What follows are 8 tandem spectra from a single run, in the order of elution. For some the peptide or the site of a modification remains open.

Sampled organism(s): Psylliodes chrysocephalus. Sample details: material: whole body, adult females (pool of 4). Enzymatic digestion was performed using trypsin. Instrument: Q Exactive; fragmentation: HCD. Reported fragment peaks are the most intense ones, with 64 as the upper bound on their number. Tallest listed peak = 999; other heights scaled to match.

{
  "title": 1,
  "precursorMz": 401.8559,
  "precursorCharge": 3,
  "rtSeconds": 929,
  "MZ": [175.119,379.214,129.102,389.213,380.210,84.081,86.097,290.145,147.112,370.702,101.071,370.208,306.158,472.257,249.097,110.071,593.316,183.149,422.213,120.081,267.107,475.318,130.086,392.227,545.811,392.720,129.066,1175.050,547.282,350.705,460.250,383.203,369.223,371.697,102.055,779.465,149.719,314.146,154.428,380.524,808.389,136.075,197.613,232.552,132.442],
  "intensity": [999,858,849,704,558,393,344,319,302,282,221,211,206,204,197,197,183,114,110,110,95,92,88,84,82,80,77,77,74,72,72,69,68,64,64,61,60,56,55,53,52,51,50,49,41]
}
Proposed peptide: GAEHFNSAVDR selected as M+1
P(correct): 99%
Backbone bonds with an ion: 7 of 10
Peak assignments:
101.071,a2
102.055,imm(E)
110.071,imm(H)
120.081,imm(F)
129.066,b2
175.119,y1
290.145,y2
389.213,y3
460.250,y4
547.282,y5
808.389,y7

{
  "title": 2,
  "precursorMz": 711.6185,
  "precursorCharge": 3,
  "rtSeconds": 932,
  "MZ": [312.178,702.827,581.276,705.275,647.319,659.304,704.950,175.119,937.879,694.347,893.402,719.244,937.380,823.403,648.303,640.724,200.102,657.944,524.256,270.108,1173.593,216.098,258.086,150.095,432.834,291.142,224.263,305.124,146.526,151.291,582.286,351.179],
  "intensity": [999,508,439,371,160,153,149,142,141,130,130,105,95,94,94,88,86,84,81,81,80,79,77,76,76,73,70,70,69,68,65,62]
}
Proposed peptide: C[+57.0215]PC[+57.0215]NDREESC[+57.0215]ELGPDHR selected as M+2
P(correct): 90%
Backbone bonds with an ion: 7 of 16
Peak assignments:
175.119,y1
270.108,int GPD
291.142,y5^2+
312.178,y2
524.256,y4
581.276,y5
704.950,prec-H2O^3+
705.275,prec-NH3^3+
719.244,b11^2+
823.403,y7
937.380,y15^2+
937.879,y15^2+ isotope

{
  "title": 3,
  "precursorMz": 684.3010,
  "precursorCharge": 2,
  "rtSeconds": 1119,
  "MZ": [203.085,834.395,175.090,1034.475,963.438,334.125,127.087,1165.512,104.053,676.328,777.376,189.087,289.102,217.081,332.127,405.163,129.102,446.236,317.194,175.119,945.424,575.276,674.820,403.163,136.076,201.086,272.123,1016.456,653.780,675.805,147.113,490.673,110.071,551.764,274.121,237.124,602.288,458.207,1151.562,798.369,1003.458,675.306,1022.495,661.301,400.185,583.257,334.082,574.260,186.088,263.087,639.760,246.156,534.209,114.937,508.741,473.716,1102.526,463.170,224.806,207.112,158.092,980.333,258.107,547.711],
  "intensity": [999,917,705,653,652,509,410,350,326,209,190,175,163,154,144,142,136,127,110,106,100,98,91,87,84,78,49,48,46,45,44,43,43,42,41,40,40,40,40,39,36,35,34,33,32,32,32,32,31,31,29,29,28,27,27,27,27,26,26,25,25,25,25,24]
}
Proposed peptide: AMMAEGTTEEAAR
P(correct): 99%
Mass error: +1.3 ppm
Backbone bonds with an ion: 11 of 12
Peak assignments:
104.053,imm(M)
158.092,y1-NH3
175.090,a2
175.119,y1
201.086,int AE
203.085,b2
246.156,y2
258.107,int AEG
263.087,int MM
272.123,int EAA
317.194,y3
332.127,int MAE
334.125,b3
405.163,b4
446.236,y4
463.170,int MMAE
508.741,y10-H2O^2+
534.209,b5
574.260,y11-H2O^2+
575.276,y5
583.257,y11^2+
676.328,y6
777.376,y7
834.395,y8
945.424,y9-H2O
963.438,y9
1016.456,y10-H2O
1034.475,y10
1165.512,y11

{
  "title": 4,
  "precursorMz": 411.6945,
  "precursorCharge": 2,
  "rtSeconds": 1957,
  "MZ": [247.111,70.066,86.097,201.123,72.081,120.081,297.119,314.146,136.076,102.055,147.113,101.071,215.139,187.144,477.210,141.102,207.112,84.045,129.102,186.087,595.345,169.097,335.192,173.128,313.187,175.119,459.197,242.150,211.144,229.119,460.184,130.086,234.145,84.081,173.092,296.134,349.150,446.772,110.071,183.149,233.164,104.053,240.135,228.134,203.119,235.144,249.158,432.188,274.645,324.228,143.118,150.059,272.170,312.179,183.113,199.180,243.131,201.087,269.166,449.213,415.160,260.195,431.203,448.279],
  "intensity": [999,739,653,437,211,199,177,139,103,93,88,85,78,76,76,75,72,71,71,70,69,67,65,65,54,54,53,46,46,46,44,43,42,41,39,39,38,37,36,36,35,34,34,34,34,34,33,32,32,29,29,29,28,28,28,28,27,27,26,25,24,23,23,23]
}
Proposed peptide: QGQYVPM
P(correct): 95%
Mass error: +0.3 ppm
Backbone bonds with an ion: 5 of 6
Peak assignments:
70.066,imm(P)
72.081,imm(V)
84.045,imm(Q-NH3)
101.071,a1
104.053,imm(M)
136.076,imm(Y)
150.059,y1
186.087,b2
247.111,y2
296.134,b3-H2O
297.119,b3-NH3
314.146,b3
349.150,int GQY
449.213,a4
459.197,b4-H2O
460.184,b4-NH3
477.210,b4

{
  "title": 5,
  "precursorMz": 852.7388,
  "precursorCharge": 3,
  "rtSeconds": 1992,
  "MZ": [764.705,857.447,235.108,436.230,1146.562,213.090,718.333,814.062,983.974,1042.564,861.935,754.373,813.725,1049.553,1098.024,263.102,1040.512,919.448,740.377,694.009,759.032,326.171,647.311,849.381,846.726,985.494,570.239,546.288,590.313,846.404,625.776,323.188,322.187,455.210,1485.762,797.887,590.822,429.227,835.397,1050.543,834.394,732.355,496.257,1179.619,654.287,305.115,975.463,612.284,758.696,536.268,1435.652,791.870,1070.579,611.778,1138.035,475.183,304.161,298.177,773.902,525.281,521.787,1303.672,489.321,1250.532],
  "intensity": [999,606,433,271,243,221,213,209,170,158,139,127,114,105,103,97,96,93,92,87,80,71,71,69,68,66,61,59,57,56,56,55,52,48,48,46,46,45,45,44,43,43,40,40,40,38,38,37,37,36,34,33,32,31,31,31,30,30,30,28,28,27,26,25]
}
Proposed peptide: DFPDIEDKDNWHGKPLGAQSER selected as M+2
P(correct): 99%
Backbone bonds with an ion: 14 of 21
Peak assignments:
235.108,a2
263.102,b2
304.161,y2
326.171,int PDI
429.227,y8^2+
475.183,b4
521.787,y10^2+
570.239,int PDIED
590.313,y11^2+
647.311,y6
732.355,y19^3+
740.377,y13^2+
764.705,y20^3+
797.887,y14^2+
813.725,y21^3+
814.062,y21^3+ isotope
846.404,prec-NH3^3+
849.381,b14^2+
857.447,y8
861.935,y15^2+
919.448,y16^2+
975.463,y17-NH3^2+
983.974,y17^2+
1040.512,y18^2+
1042.564,y10
1098.024,y19^2+
1138.035,y20-NH3^2+
1146.562,y20^2+
1179.619,y11

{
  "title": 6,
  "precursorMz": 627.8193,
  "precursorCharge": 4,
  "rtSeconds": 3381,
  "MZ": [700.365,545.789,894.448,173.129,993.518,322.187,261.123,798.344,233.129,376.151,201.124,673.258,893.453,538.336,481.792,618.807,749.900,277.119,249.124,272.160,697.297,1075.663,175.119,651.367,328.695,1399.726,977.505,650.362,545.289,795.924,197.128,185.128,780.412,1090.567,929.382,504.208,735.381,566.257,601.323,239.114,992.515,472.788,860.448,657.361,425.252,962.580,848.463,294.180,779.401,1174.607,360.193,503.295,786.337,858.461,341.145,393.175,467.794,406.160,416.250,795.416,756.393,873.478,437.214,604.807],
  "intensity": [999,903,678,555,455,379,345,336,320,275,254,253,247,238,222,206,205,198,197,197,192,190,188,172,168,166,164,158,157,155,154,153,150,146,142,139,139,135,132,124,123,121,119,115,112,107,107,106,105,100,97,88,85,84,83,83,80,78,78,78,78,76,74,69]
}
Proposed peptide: KQLAHIASLIPYDQMTMEDFR selected as M+1
P(correct): 98%
Backbone bonds with an ion: 10 of 20
Peak assignments:
175.119,y1
322.187,y2
416.250,b8-H2O^2+
425.252,b8^2+
437.214,y3
472.788,b9-H2O^2+
481.792,b9^2+
538.336,b10^2+
566.257,y4
697.297,y5
798.344,y6
929.382,y7
962.580,b9
1075.663,b10

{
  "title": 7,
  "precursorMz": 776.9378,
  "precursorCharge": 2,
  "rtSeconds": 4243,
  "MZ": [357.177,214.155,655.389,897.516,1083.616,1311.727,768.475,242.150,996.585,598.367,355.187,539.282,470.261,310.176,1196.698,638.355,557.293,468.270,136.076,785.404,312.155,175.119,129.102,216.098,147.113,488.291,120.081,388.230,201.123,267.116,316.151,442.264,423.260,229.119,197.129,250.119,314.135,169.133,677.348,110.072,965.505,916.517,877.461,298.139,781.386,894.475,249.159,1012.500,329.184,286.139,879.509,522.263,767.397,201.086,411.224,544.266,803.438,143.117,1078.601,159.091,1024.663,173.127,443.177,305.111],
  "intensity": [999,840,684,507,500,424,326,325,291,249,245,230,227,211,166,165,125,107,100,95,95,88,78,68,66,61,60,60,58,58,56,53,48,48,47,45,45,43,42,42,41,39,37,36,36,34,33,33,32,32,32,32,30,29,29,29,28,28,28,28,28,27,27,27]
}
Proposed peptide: [+57.0215]-ALDLSVEIGPLGGVR
P(correct): 70%
Peak assignments:
173.127,int LS-CO
175.119,y1
201.123,int LS
214.155,a2
229.119,int LD
242.150,b2
298.139,int DLS-H2O
316.151,int DLS
329.184,a3
357.177,b3
388.230,y4
442.264,a4
470.261,b4
539.282,b5-H2O
557.293,b5
598.367,y6
638.355,b6-H2O
655.389,y7
767.397,b7-H2O
768.475,y8
785.404,b7
879.509,y9-H2O
897.516,y9
996.585,y10
1083.616,y11
1196.698,y12
1311.727,y13

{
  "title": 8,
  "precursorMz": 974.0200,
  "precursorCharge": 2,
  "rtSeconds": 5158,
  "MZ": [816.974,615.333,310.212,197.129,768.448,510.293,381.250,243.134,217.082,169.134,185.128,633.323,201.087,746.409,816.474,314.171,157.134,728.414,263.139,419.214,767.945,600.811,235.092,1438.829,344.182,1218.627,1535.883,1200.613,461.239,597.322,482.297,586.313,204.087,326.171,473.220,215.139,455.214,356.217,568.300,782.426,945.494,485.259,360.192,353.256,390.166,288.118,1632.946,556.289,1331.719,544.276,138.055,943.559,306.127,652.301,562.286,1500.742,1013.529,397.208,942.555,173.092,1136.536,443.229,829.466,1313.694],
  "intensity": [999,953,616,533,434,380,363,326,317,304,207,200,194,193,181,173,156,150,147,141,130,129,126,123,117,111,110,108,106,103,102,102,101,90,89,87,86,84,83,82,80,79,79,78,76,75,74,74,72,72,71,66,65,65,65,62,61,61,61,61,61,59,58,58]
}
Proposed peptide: IELETPVYTTAIPVLAES selected as M+1
P(correct): 99%
Backbone bonds with an ion: 11 of 17
Peak assignments:
215.139,a2
217.082,y2-H2O
235.092,y2
243.134,b2
288.118,y3-H2O
306.127,y3
310.212,int IPV
314.171,int LAE
326.171,int LET-H2O
344.182,int LET
356.217,b3
360.192,int PVY
381.250,int AIPV
419.214,y4
461.239,int TPVY
473.220,int ELET
485.259,b4
510.293,int PVLAE
562.286,int PVYTT
568.300,b5-H2O
586.313,b5
597.322,y6-H2O
615.333,y6
633.323,int PVYTTA
728.414,y7
782.426,b7
945.494,b8
1200.613,b11-H2O
1218.627,b11
1313.694,b12-H2O
1331.719,b12